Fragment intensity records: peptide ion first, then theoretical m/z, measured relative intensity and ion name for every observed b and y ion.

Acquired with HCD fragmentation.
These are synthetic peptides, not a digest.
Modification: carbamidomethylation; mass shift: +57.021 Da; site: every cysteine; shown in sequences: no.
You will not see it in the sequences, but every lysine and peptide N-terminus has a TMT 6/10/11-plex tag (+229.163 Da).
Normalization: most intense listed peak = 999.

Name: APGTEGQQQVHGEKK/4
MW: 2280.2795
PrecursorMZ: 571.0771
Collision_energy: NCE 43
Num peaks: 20
301.2073 460 b1
352.8904 280 y5+++
367.2704 80 y2++
376.2757 130 y1
431.7917 60 y3++
455.2816 180 b3
460.3025 849 y4++
528.8319 999 y5++
556.3292 370 b4
578.3661 360 y6++
642.3954 140 y7++
685.3718 410 b5
706.4247 60 y8++
742.3933 230 b6
798.9647 40 y10++
870.4518 180 b7
919.5977 80 y4
998.5104 40 b8
1056.6566 50 y5
1126.5690 30 b9

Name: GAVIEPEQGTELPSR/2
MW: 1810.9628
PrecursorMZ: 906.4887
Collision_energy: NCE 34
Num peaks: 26
175.1190 110 y1
287.1917 150 b1
358.2288 470 b2
359.2037 220 y3
457.2972 769 b3
472.2878 370 y4
570.3813 509 b4
601.3304 20 y5
699.4238 999 b5
702.3781 20 y6
759.3995 70 y7
796.4766 30 b6
887.4581 180 y8
925.5192 190 b7
1016.5007 30 y9
1053.5778 60 b8
1110.5992 30 b9
1113.5535 779 y10
1211.6470 30 b10
1242.5961 270 y11
1340.6896 160 b11
1355.6802 270 y12
1453.7736 90 b12
1454.7485 130 y13
1525.7856 50 y14
1637.8584 30 b14

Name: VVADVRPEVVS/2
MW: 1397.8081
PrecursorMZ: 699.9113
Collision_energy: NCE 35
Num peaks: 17
205.1183 30 y2
329.2386 250 b1
428.3070 110 b2
435.2740 110 b6++
499.3441 70 b3
530.2820 50 y5
548.3217 140 b8++
597.8558 130 b9++
614.3711 989 b4
647.3900 130 b10++
686.3832 30 y6
713.4395 70 b5
785.4516 999 y7
869.5406 20 b6
900.4785 20 y8
971.5156 60 y9
1070.5841 170 y10

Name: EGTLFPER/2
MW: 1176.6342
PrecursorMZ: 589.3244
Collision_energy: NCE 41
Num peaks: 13
175.1190 999 y1
304.1616 20 y2
359.2128 190 b1
401.2143 240 y3
416.2343 110 b2
517.2819 769 b3
548.2827 100 y4
630.3660 839 b4
661.3668 60 y5
762.4145 40 y6
777.4344 430 b5
819.4359 310 y7
874.4872 10 b6